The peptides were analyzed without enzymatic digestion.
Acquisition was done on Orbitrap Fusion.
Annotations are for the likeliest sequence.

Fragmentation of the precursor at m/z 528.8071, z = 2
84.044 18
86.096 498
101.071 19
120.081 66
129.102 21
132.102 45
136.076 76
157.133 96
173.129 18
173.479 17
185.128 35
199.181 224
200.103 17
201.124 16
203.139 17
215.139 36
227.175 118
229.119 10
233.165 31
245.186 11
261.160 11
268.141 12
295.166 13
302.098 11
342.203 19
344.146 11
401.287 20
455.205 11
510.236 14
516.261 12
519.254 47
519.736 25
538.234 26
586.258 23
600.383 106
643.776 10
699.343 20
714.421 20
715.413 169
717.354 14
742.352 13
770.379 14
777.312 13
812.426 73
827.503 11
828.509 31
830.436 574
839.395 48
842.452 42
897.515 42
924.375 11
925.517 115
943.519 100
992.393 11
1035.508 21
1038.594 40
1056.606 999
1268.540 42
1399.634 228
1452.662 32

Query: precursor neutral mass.
1055.600 Da, i.e. (m/z − 1.00728) × 2.

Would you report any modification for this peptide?
Nope.

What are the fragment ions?
132.102 -> y1, 245.186 -> y2, 401.287 -> y3, 600.383 -> y5, 715.413 -> y6, 830.436 -> y7, 943.519 -> y8, 227.175 -> b2, 342.203 -> b3, 812.426 -> b7, 925.517 -> b8, 199.181 -> a2, 897.515 -> a8, 1056.606 -> p, 200.103 -> AQ internal, 201.124 -> LD-CO internal, 229.119 -> LD internal, 302.098 -> DDA internal, 344.146 -> LDD internal, 84.044 -> Imm-Q-NH3, 86.096 -> Imm-L/I, 101.071 -> Imm-Q

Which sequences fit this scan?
{"LLDDAQRLL": "99%"}

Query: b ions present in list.
b2, b3, b7 and b8.

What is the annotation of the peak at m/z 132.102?
The peak at m/z 132.102 is y1: the last residue (L), charge 1+.

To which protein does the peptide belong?
Zinc finger protein 419 (ZNF419, Q96HQ0), residues 43 to 51 (not unique: other genes encoding it, 2).

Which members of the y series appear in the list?
y1, y2, y3, y5, y6, y7 and y8.